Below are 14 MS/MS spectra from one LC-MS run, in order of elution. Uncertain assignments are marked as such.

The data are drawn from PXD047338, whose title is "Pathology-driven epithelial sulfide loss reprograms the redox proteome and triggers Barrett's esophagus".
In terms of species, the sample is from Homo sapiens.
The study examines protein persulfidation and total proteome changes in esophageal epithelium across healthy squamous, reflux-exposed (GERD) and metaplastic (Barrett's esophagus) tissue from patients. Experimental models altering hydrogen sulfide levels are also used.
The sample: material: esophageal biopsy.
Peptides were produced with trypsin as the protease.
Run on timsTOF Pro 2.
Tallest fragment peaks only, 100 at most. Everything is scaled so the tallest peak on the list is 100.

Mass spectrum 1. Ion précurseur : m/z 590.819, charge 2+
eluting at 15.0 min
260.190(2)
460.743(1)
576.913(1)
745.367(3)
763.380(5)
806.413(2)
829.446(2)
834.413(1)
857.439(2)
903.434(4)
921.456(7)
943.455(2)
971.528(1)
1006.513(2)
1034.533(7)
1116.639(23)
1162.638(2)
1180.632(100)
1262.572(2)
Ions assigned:
- b7-H2O, 745.367
- b7, 763.380
- b8, 834.413
- b9-H2O, 903.434
- b9, 921.456
- y10-H2O, 1006.513
- b10, 1034.533
- prec, 1180.632
Possible identities:
1. RVM(+15.99)ATTSASLK [high]
Share of listed intensity explained: 76%; Bonds covered: 4 of 10; Observed mass: 1179.623 Da

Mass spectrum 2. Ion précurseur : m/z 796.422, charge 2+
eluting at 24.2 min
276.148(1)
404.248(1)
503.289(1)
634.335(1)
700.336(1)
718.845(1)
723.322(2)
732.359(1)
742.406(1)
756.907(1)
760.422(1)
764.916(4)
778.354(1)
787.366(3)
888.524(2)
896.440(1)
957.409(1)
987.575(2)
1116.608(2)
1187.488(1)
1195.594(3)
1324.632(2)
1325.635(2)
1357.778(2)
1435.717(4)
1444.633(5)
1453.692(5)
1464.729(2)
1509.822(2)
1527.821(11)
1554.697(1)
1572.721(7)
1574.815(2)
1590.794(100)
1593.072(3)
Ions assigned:
- y4, 503.289
- y6-H2O, 742.406
- y6, 760.422
- y7, 888.524
- y8, 987.575
- y9, 1116.608
- y11, 1357.778
Possible identities:
1. M(+15.99)SQLEVKEKELNK [high]
Share of listed intensity explained: 6%; Bonds covered: 6 of 12; Observed mass: 1590.829 Da

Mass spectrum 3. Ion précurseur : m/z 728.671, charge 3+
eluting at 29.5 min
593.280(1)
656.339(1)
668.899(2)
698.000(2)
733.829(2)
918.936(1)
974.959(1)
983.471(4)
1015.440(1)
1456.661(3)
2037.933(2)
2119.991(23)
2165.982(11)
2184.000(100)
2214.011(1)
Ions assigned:
- y13++, 733.829
- y16++, 918.936
- y17-NH3++, 974.959
- y17++, 983.471
- b18, 2037.933
- prec, 2184.000
Possible identities:
1. M(+15.99)AEELKPM(+15.99)DTDKESIAESK [low]
Observed mass: 2182.991 Da

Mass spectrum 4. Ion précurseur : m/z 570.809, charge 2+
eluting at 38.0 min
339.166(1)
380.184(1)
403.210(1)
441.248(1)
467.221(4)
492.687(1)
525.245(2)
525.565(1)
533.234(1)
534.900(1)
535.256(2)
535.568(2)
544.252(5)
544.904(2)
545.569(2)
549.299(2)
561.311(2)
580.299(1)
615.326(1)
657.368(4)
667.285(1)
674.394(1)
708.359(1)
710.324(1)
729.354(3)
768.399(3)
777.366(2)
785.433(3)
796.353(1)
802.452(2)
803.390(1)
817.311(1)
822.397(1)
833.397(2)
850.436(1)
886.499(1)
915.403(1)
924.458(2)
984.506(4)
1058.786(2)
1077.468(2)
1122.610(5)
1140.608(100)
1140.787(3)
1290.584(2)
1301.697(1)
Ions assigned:
- b3, 339.166
- b4, 467.221
- y4, 561.311
- y5-NH3, 657.368
- y5, 674.394
- y6-NH3, 785.433
- y6, 802.452
- prec, 1140.608
Possible identities:
1. (-17.03)-QNLQLETRR [high]
Share of listed intensity explained: 63%; Bonds covered: 3 of 8; Observed mass: 1139.603 Da

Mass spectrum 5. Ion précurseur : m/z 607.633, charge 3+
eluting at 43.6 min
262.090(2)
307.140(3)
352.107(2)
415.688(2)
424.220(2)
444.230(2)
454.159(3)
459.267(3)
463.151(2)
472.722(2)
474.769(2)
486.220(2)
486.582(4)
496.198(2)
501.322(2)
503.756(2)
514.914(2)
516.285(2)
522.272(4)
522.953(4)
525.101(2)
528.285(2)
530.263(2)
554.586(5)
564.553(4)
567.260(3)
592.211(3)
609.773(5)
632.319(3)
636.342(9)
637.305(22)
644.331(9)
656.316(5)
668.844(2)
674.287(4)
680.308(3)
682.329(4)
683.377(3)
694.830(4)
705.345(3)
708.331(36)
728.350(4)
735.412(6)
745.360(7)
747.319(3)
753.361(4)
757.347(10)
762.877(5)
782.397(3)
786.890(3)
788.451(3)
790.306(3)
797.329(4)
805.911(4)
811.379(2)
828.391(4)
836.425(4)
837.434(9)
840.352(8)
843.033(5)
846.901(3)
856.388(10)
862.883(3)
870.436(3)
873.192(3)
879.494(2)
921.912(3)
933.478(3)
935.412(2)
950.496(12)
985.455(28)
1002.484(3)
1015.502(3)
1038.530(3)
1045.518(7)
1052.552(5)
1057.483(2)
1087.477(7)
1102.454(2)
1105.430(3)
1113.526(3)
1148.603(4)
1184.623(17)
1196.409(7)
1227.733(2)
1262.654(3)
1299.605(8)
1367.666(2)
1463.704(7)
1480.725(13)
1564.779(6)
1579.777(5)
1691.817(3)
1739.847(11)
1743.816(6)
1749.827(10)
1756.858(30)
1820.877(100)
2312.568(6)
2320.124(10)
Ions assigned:
- b5, 486.220
- y4, 522.272
- y5, 637.305
- y6-CH4SO, 644.331
- y6, 708.331
- b7, 757.347
- y13++, 782.397
- y7, 836.425
- y14++, 846.901
- b8, 870.436
- b9, 985.455
- b12, 1299.605
- y15, 1749.827
- prec, 1820.877
Possible identities:
1. AGEVERDLDKADSM(+15.99)IR [very high]
Share of listed intensity explained: 38%; Bonds covered: 10 of 15; Observed mass: 1819.877 Da
Apparently also in the isolation window: NQVAM(+15.99)NPTNTVFDAKR (3+), giving y5 636.342, b6 674.287, y6 735.412, b10 1087.477, y10 1148.603, y11 1262.654, y13 1480.725, y14 1579.777

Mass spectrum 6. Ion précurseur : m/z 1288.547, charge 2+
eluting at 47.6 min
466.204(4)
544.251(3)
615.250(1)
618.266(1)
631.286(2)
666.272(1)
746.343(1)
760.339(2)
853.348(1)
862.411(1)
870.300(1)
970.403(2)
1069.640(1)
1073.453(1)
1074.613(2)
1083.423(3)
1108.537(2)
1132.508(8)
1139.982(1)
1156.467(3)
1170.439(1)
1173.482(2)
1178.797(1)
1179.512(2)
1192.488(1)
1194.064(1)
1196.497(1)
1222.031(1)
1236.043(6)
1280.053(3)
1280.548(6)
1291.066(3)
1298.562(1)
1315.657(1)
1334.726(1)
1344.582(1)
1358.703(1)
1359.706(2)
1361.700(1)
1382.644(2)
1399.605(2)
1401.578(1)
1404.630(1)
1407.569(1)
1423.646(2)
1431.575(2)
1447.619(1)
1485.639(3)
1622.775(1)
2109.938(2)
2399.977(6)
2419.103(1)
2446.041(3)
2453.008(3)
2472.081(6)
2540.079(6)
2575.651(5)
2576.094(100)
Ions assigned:
- b5, 544.251
- b6, 631.286
- b7, 760.339
- b10-H2O, 1073.453
- y11, 1083.423
- y24-H2O++, 1222.031
- b24++, 1236.043
- prec-NH3++, 1280.053
- prec-NH3++ isotope, 1280.548
- y15, 1485.639
- b23, 2399.977
- b24-H2O, 2453.008
Possible identities:
1. DLSEVSETTESTDVKDSSEASDSAS [high]
Share of listed intensity explained: 17%; Bonds covered: 7 of 24; Observed mass: 2575.079 Da

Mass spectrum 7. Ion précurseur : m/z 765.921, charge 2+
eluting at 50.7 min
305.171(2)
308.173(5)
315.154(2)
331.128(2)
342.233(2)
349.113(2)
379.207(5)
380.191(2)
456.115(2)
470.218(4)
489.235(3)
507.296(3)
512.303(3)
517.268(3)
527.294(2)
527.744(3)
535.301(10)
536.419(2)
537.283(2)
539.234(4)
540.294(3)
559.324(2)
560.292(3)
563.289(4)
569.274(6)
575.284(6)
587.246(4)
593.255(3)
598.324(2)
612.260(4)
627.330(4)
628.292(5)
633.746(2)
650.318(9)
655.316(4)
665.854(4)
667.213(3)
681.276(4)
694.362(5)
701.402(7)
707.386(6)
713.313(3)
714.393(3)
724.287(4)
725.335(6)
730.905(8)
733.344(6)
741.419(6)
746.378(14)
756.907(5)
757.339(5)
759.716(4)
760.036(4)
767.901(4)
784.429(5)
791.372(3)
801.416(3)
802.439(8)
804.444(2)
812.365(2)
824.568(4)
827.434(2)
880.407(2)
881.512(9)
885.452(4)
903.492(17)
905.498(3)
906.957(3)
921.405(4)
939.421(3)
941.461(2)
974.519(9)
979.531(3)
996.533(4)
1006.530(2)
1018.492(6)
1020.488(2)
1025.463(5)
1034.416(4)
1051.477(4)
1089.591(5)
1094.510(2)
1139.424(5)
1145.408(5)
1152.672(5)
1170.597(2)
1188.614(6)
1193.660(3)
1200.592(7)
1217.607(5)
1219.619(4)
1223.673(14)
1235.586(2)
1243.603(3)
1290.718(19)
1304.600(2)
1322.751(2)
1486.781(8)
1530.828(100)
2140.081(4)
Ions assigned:
- b3, 308.173
- b4, 379.207
- b6, 535.301
- b7, 650.318
- prec-H2O++, 756.907
- y9, 881.512
- y10-NH3, 979.531
- y10, 996.533
- y13, 1223.673
- y14, 1322.751
- prec, 1530.828
Possible identities:
1. AHVAGVDGPPASVVVR [high]
Share of listed intensity explained: 30%; Bonds covered: 5 of 15; Observed mass: 1529.827 Da

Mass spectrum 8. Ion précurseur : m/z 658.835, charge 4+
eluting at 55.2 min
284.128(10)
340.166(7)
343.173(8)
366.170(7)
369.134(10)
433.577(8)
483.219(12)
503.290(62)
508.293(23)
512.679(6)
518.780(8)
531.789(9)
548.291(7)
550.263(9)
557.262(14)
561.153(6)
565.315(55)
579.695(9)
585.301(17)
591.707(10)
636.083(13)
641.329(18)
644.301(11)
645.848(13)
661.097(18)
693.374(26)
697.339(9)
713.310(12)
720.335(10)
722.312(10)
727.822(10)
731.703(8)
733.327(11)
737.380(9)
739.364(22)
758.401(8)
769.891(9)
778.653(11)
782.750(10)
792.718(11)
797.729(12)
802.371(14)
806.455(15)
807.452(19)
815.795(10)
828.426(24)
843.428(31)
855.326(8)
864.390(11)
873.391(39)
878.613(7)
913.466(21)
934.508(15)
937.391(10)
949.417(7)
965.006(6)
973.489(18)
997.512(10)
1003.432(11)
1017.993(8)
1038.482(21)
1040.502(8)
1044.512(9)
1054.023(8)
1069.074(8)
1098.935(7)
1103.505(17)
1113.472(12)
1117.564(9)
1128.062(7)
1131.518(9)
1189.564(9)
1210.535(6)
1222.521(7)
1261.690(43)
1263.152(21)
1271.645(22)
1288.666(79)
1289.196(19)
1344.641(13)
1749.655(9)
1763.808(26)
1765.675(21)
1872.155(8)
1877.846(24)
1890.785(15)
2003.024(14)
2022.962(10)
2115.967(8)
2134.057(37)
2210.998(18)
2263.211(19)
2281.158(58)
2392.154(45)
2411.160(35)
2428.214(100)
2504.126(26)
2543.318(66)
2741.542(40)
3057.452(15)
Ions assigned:
- int(PEGAQ), 483.219
- y4, 508.293
- y10++, 531.789
- y5-NH3, 548.291
- y5, 565.315
- y6, 693.374
- y23+++, 797.729
- y7, 806.455
- y8, 934.508
- y18-H2O++, 973.489
- y12-NH3, 1271.645
- y12, 1288.666
- b13, 1344.641
- y20, 2134.057
Possible identities:
1. IQAGEIGEM(+15.99)KDGVPEGAQLQGPVHR [high]
Share of listed intensity explained: 19%; Bonds covered: 9 of 24; Observed mass: 2631.311 Da

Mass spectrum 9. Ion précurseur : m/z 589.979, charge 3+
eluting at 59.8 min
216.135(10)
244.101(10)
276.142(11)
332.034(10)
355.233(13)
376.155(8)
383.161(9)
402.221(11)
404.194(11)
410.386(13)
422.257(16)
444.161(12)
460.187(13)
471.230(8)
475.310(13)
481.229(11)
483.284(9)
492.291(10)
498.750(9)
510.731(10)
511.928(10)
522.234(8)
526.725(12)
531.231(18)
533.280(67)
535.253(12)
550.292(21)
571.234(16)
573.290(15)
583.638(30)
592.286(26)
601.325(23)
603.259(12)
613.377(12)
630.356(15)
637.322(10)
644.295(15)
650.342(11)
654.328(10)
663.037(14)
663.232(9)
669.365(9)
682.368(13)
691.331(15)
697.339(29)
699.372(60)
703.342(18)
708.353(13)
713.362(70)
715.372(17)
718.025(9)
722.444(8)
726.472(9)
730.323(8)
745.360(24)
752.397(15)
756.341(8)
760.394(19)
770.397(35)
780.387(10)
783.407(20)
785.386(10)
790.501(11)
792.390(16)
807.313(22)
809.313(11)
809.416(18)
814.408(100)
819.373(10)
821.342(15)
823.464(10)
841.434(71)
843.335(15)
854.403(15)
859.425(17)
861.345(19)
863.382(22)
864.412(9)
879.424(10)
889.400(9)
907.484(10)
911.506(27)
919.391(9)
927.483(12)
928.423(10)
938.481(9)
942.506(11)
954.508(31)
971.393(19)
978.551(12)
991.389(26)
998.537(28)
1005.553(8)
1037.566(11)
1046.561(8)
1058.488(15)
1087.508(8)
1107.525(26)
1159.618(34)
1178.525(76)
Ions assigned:
- y4-NH3, 533.280
- y4, 550.292
- b6, 699.372
- y5, 713.362
- b7-H2O, 752.397
- b7, 770.397
- y6, 814.408
- b8, 841.434
- y7, 927.483
- b9, 954.508
- y8, 998.537
- b10-H2O, 1037.566
Possible identities:
1. EKVVQDAALTYQQFK [high]
Share of listed intensity explained: 29%; Bonds covered: 6 of 14; Observed mass: 1766.915 Da

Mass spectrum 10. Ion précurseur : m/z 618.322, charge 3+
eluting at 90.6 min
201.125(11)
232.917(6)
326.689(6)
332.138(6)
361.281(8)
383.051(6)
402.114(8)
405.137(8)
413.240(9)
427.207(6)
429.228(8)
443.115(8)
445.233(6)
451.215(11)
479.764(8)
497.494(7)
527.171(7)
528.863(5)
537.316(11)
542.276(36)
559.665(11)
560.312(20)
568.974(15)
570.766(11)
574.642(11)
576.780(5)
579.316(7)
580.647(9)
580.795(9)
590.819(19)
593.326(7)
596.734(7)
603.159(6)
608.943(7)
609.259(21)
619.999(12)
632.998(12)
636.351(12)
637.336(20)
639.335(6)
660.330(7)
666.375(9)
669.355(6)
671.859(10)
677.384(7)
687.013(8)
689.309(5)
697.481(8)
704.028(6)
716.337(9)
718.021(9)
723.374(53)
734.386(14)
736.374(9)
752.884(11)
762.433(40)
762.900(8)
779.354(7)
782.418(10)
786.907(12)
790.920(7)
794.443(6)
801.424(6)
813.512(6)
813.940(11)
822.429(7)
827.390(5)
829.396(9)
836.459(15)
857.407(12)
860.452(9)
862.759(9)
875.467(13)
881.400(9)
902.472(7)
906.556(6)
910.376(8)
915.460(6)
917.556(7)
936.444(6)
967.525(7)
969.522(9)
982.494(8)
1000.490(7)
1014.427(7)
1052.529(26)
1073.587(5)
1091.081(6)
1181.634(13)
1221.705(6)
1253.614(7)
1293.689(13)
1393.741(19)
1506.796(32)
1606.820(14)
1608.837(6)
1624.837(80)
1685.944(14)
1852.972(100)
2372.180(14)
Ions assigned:
- a2, 201.125
- y4, 579.316
- y10++, 590.819
- y5, 636.351
- y6, 723.374
- b7, 801.424
- y7, 836.459
- y15-H2O++, 860.452
- b9-NH3, 1000.490
- y9, 1052.529
- y11, 1293.689
- y13-NH3, 1506.796
- y14-H2O, 1606.820
- y14, 1624.837
Possible identities:
1. DLTETLKSELSGKFER [high]
Share of listed intensity explained: 25%; Bonds covered: 8 of 15; Observed mass: 1851.944 Da

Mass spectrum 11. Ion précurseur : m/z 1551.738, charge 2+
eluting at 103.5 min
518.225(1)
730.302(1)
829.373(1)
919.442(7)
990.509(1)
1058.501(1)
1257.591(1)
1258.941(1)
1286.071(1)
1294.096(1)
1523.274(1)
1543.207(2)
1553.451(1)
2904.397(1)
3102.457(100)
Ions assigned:
- b5, 518.225
- b7, 730.302
- b8, 829.373
- b12, 1257.591
- prec-NH3++, 1543.207
- prec, 3102.457
Possible identities:
1. AEVM(+15.99)APDVEVSLPSVETDVQAPGSM(+15.99)LDGAR [low]
Observed mass: 3101.461 Da

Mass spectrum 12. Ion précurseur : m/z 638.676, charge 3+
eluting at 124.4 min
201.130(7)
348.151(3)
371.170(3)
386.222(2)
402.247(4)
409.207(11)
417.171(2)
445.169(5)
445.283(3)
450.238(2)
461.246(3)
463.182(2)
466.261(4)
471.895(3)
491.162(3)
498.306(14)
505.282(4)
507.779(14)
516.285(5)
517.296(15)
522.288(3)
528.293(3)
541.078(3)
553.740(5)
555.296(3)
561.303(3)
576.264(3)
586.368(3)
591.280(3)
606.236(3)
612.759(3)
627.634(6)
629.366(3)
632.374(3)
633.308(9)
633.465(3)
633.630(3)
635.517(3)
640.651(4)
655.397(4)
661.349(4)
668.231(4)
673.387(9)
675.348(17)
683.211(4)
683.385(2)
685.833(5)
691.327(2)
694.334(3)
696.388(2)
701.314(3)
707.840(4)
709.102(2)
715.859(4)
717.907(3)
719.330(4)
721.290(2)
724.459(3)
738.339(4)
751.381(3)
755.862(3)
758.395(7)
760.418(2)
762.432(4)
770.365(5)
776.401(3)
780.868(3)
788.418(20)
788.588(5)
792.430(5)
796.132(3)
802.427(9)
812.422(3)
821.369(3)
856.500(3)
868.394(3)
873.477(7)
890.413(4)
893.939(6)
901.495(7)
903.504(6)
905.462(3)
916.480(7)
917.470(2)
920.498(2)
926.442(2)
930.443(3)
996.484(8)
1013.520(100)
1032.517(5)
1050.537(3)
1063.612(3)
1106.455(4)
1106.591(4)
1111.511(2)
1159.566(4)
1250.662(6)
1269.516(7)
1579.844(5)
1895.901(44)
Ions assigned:
- b4-H2O, 445.169
- y4, 445.283
- b4, 463.182
- y10-NH3++, 555.296
- b5, 576.264
- y6, 673.387
- b6, 675.348
- y13-NH3++, 717.907
- b7, 788.418
- y7, 802.427
- b8, 901.495
- y8, 916.480
- y9-NH3, 996.484
- y9, 1013.520
Possible identities:
1. DLSM(+15.99)IVLLPNEIDGLQK [very high]
Share of listed intensity explained: 33%; Bonds covered: 9 of 16; Observed mass: 1913.006 Da

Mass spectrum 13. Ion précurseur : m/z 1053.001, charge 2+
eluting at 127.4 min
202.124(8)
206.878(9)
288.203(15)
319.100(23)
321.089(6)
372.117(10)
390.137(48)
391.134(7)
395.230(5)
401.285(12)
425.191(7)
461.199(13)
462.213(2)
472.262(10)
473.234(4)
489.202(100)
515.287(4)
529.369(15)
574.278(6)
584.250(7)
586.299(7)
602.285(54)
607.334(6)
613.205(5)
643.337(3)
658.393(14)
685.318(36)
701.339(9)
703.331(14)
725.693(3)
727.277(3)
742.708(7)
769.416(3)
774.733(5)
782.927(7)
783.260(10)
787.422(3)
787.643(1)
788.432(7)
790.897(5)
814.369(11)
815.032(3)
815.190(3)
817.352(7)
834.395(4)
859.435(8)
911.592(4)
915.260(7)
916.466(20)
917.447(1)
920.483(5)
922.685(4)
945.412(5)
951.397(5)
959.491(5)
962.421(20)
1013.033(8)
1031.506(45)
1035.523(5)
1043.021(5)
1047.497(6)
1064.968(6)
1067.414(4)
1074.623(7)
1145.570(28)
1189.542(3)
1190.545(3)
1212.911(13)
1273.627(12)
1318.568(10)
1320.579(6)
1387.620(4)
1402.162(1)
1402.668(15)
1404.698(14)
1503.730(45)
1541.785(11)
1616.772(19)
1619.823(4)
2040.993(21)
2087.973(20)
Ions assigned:
- y2, 288.203
- b2, 319.100
- b3-H2O, 372.117
- b3, 390.137
- y3, 401.285
- b4, 489.202
- b5, 602.285
- y5, 658.393
- b6-H2O, 685.318
- b6, 703.331
- y6-H2O, 769.416
- y6, 787.422
- b7-H2O, 814.369
- y7, 916.466
- y8, 1031.506
- b10, 1189.542
- b10 isotope, 1190.545
- y10, 1273.627
- b11, 1318.568
- y11, 1402.668
- y12, 1503.730
- y13, 1616.772
Possible identities:
1. (+42.01)-M(+15.99)EAVLTEELDEEEQLLR [very high]
Share of listed intensity explained: 55%; Bonds covered: 12 of 16; Observed mass: 2103.987 Da

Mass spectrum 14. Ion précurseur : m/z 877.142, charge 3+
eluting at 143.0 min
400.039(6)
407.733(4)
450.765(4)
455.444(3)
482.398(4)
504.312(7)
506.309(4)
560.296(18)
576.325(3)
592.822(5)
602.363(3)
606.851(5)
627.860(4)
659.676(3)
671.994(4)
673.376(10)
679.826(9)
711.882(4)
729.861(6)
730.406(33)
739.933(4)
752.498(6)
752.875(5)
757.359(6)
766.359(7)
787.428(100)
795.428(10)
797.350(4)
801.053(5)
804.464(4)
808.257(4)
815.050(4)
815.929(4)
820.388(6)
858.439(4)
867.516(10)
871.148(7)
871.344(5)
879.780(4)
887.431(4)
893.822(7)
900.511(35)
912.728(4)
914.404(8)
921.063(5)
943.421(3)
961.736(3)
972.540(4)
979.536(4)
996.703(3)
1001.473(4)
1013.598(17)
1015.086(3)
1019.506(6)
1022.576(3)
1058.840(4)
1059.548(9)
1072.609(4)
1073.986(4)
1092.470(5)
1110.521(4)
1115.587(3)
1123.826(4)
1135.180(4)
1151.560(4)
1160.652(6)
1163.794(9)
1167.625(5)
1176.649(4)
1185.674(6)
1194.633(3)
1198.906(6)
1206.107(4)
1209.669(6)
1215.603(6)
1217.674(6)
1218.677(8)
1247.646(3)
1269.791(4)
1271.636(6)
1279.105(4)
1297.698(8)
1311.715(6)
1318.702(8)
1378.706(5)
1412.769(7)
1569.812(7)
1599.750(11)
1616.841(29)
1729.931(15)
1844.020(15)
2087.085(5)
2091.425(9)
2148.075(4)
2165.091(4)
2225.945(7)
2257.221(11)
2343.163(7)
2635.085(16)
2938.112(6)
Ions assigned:
- y9++, 450.765
- y5, 560.296
- y6, 673.376
- y7, 730.406
- b8, 752.498
- y8, 787.428
- b9, 867.516
- prec-H2O+++, 871.148
- y9, 900.511
- b10-NH3, 979.536
- y10, 1013.598
- y11, 1160.652
- b24-NH3++, 1176.649
- b12-H2O, 1194.633
- y12, 1217.674
- y12 isotope, 1218.677
- b13, 1311.715
- b14, 1412.769
- b16, 1616.841
- b17, 1729.931
Possible identities:
1. GKLIAVIGDEDTVTGFLLGGIGELNK [high]
Share of listed intensity explained: 43%; Bonds covered: 11 of 25; Observed mass: 2628.404 Da